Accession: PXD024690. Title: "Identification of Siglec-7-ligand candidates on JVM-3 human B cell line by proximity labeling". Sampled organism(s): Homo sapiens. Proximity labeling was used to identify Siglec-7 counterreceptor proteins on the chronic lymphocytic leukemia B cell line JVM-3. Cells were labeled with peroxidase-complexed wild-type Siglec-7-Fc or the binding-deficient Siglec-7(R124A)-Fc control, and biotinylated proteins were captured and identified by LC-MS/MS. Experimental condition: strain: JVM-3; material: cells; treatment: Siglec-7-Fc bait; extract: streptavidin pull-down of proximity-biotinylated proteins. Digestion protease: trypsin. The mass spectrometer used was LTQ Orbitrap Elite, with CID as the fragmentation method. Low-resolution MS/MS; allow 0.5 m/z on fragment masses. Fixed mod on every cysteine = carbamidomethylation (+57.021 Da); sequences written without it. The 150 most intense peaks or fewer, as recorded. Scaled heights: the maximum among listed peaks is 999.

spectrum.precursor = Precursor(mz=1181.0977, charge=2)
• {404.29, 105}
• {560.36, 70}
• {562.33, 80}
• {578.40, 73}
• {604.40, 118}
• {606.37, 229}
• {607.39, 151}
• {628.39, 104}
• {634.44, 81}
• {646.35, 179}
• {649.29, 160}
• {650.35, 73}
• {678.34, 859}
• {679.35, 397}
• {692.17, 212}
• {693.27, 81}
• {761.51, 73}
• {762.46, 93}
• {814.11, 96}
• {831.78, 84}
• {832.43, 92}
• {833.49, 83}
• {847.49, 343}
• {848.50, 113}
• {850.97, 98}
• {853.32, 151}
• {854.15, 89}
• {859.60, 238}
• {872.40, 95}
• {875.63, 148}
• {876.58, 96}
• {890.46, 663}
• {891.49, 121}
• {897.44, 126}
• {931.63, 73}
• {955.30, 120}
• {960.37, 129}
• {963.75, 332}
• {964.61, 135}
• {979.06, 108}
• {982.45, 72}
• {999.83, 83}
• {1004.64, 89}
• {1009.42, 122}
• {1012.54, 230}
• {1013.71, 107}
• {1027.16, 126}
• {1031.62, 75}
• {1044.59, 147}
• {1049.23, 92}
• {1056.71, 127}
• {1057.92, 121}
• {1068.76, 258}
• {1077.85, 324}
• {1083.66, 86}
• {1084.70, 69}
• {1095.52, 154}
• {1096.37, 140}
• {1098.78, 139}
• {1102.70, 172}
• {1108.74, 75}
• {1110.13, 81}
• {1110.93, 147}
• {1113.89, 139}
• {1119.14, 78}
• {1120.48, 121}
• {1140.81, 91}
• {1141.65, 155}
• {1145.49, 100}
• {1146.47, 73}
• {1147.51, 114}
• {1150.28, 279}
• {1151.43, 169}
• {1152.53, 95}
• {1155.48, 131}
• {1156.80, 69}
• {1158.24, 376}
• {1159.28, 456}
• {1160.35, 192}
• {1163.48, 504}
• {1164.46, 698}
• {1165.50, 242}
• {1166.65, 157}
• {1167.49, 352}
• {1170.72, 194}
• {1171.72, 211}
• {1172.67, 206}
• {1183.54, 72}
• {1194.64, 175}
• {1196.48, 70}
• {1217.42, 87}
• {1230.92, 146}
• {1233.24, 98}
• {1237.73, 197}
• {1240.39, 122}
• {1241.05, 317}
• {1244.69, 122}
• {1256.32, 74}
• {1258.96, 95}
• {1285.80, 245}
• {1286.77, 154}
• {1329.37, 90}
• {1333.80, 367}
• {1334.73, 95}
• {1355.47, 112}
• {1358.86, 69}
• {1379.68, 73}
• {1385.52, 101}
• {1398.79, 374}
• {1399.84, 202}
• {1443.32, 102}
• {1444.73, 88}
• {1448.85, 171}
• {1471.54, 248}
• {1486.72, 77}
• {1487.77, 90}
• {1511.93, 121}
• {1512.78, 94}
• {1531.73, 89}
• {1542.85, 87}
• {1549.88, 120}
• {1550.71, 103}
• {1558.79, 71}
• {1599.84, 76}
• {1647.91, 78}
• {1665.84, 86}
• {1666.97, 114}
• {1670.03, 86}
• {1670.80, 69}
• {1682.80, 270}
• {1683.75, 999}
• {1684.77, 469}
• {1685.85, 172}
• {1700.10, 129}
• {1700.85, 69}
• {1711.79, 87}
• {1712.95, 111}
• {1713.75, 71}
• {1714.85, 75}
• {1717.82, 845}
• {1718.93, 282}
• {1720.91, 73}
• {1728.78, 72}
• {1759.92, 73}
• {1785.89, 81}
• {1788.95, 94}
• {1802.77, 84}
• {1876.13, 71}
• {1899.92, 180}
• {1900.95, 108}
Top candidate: (fo)-FAVSQMSALLDSAHLLASSTQR
Estimated probability: 40%
Ion assignments:
y3	404.29
y5	578.40
y6	649.29
y8	875.63
y9	1012.54
y10	1083.66
y11	1170.72
y12	1285.80
y13	1398.79
y14	1511.93
y16	1670.03
b9	963.75
b14	1486.72
b15	1599.84
b16	1712.95
y5-H2O	560.36
b7-H2O	761.51
b8-H2O	832.43
y7 or b7-NH3	762.46
y6 isotope	650.35
y8 isotope	876.58
b9 isotope	964.61
y9 isotope	1013.71
y10 isotope	1084.70
y12 isotope	1286.77
y13 isotope	1399.84
y14 isotope	1512.78
b16 isotope	1713.75